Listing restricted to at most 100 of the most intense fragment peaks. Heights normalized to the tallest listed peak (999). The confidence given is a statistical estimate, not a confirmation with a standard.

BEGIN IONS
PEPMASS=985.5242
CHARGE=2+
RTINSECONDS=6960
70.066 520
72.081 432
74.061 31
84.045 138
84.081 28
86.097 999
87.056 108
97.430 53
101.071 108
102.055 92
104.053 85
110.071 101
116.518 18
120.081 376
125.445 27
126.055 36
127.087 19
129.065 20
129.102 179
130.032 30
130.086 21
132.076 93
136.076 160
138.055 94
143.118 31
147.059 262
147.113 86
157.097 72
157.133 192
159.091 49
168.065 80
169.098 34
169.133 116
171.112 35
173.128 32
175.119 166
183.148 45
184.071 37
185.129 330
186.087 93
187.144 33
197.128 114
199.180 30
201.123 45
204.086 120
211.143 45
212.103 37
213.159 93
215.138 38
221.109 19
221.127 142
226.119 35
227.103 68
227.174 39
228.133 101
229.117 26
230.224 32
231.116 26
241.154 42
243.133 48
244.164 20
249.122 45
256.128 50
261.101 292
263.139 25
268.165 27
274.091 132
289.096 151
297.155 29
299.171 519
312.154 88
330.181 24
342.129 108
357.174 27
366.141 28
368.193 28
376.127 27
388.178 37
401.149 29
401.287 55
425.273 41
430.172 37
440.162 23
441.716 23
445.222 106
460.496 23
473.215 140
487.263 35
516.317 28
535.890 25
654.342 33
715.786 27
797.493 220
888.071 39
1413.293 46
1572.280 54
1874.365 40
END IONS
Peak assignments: 175.12 y1 +R, 401.29 y3 +IL, 516.32 y4 +D, 797.49 y7 +PAL, 185.13 b2 +AI, 299.17 b3 +N, 473.22 b4 +C[Propionamide], 157.13 a2, 445.22 a4, 169.10 int. PA, 199.18 int. IL-CO, 201.12 int. DI-CO, 213.16 int. IV, 227.10 int. PE, 227.17 int. IL, 228.13 int. IN, 229.12 int. DI, 261.10 int. NC[Propionamide]-CO, 289.10 int. NC[Propionamide], 342.13 int. PED, 401.15 int. C[Propionamide]PE, 70.07 P immonium, 72.08 V immonium, 84.05 E-H2O immonium, 86.10 L/I immonium, 87.06 N immonium, 102.06 E immonium, 120.08 F immonium
Proposed peptide: AINC[Propionamide]PEDIVFPALDILR
Confidence: 0.90
Runners-up: none
Monoisotopic mass: 1969.0343 Da; Explained intensity: 59%; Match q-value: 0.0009; Protein match: Phospholipase A-2-activating protein (PLAA, Q9Y263); Protein positions: 602-618; Precursor neutral mass: 1969.034 Da; Residues whose order the peaks leave open: A1-I2, P5-F10, P11-L13

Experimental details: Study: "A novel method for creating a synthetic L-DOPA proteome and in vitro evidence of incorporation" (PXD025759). Sample origin: Homo sapiens. Recorded for this sample: strain: SH-SY5Y; material: cell lysate tryptic digest (pooled, untreated cells); treatment: none (unconverted control digest); dose: none. Proteins were cut into peptides with trypsin. Recorded on Q Exactive.